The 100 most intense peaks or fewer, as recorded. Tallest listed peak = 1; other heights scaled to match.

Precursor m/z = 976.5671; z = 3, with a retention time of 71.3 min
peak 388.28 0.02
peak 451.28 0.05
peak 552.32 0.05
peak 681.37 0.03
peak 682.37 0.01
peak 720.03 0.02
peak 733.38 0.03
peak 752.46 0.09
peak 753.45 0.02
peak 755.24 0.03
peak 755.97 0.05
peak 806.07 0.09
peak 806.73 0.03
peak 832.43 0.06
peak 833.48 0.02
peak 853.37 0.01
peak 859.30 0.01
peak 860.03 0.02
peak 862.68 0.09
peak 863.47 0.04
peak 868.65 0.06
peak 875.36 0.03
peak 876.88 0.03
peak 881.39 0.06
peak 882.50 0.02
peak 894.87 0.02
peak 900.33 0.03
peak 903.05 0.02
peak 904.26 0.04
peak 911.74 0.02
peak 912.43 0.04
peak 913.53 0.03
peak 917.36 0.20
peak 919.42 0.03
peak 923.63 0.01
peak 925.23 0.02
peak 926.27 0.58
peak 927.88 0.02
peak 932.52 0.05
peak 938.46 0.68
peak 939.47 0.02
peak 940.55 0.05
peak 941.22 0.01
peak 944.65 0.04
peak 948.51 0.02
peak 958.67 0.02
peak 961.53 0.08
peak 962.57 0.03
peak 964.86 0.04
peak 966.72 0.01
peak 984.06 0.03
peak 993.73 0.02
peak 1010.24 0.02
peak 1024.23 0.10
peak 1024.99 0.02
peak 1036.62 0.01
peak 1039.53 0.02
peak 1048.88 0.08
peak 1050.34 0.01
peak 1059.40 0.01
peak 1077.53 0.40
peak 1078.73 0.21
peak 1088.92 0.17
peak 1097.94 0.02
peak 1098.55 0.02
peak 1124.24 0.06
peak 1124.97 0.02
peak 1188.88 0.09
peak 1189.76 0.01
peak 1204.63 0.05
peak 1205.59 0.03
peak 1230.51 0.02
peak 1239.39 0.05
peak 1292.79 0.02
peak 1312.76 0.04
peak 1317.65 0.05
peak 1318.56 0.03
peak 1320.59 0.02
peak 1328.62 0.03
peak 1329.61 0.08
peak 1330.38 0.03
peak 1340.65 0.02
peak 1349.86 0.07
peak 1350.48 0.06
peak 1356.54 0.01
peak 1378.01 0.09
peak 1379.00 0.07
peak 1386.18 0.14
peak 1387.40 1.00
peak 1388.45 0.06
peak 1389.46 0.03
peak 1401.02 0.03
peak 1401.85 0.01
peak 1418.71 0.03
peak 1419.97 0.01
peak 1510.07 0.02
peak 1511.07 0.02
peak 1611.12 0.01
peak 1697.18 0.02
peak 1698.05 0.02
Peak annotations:
  451.28 y1 +K(tmtpro)
  552.32 y2 +T
  681.37 y3 +E
  752.46 y4 +A
  881.39 y5 +E
  1077.53 y7 +PV
  806.07 y9 2+ +TK(tmtpro)
  862.68 y10 2+ +L
  940.55 y12 2+ +GV
  984.06 y13 2+ +S
  1048.88 y14 2+ +E
  1378.01 y17 2+ +QK(tmtpro)V
  938.46 y18 3+ +G
  733.38 b4
  832.43 b5 +V
  961.53 b6 +E
  1204.63 b9 +SGV
  1317.65 b10 +L
  1418.71 b11 +T
  926.27 b12 2+ +K(tmtpro)
  1024.23 b14 2+ +PV
  1088.92 b15 2+ +E
  1124.24 b16 2+ +A
  1188.88 b17 2+ +E
  1239.39 b18 2+ +T
  917.36 b12-H2O 2+ or b12-NH3 2+
  682.37 y3 M+1
  753.45 y4 M+1
  833.48 b5 M+1
  882.50 y5 M+1
  1078.73 y7 M+1
  1205.59 b9 M+1
  1318.56 b10 M+1
Top candidate: DGQK(tmtpro)VESGVLTK(tmtpro)PVEAETK(tmtpro), high, 99%
Formula: C110[13C]21H222N26[15N]6O41 | Matched intensity: 56% | Backbone bonds with an ion: 15 of 18 | Order taken from the database: Q3-K4, G8-V9, P13-V14

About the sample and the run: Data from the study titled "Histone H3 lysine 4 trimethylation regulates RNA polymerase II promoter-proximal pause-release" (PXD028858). The sample material stems from Mus musculus. Sample details: strain: E14 embryonic stem cells, DPY30-mAID; material: cells; extract: immunoprecipitate; mixed conditions: vehicle (DMSO) 0 h and auxin 8 h; anti-RNA polymerase II and IgG control pull-downs. Protease for the digest: trypsin. Spectra from Orbitrap Fusion Lumos, fragmentation method CID. Expect fragment mass errors of up to 0.5 m/z.